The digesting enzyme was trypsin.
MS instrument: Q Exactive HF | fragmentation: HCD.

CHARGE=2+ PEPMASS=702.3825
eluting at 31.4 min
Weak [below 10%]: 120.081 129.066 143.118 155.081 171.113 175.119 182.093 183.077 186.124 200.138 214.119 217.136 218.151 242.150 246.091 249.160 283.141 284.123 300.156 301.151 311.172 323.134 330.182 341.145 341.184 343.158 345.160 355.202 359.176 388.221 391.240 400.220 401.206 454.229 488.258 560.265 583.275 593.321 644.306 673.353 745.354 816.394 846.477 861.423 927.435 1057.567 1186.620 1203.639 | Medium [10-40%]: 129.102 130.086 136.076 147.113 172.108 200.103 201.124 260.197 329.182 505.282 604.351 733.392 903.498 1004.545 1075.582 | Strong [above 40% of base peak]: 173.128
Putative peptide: SLQATGLEVNMIK
Estimated confidence: very strong
Formula: C60H106N16O20S
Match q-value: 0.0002
Neutral mass: 1402.750 Da
Labelled peaks: 129.10 (y1-H2O), 130.09 (y1-NH3), 143.12 (internal-GL-CO), 147.11 (y1), 171.11 (internal-GL), 172.11 (internal-QA-CO), 173.13 (a2), 186.12 (internal-VN-CO), 200.10 (internal-QA), 201.12 (b2), 214.12 (internal-VN), 242.15 (internal-LQ), 246.09 (internal-NM), 260.20 (y2), 283.14 (internal-QAT-H2O), 300.16 (internal-GLE), 301.15 (internal-QAT), 311.17 (b3-H2O), 329.18 (b3), 345.16 (internal-VNM), 359.18 (internal-NMI), 391.24 (y3), 400.22 (b4), 401.21 (internal-TGLE), 488.26 (y4-NH3), 505.28 (y4), 593.32 (y11-H2O²⁺), 604.35 (y5), 733.39 (y6), 846.48 (y7), 903.50 (y8), 1004.55 (y9), 1057.57 (y10-H2O), 1075.58 (y10), 1186.62 (y11-NH3), 1203.64 (y11)